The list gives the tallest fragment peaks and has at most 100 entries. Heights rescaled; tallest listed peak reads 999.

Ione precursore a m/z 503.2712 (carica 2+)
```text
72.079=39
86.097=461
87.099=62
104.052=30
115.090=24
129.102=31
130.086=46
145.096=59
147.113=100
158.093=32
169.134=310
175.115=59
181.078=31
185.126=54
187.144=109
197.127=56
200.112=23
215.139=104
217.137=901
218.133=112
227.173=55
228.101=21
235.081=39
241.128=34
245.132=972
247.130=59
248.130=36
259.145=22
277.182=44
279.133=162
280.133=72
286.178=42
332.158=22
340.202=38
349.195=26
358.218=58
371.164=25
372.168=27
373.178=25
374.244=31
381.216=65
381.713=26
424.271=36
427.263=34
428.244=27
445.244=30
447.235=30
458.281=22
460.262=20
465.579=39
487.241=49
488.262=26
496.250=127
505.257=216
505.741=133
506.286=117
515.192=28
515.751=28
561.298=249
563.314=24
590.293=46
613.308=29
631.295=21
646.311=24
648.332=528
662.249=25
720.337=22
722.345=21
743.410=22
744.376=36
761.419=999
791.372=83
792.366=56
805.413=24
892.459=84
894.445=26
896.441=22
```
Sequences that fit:
1) IMLSGEVTR: 95%
Modifications: none; Chemical formula: C42H76N12O14S; Calculated mass: 1004.5325 Da; Explained intensity: 59%; Bonds covered: 4 of 8; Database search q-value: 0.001; Protein match: Large ribosomal subunit protein uL15 (rplO, Q88QL6); Observed mass: 1004.528 Da; Residues whose order the peaks leave open: G5-R9
Ion assignments:
y7 761.419
b2 245.132
a2 217.137
y6 648.332
imm L/I 86.097
y5 561.298
y8 892.459
y7++ 381.216
imm L/I iso1 87.099
b3 358.218
imm V 72.079
b3-H2O 340.202
y1-NH3 158.093
b4 445.244
imm M 104.052
b6-H2O 613.308
y2-NH3 259.145
y7-H2O 743.410
y6-NH3 631.295

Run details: Taxonomy: Pseudomonas putida KT2440. Protease: trypsin. The experiment used 6550 iFunnel Q-TOF LC/MS as its mass spectrometer.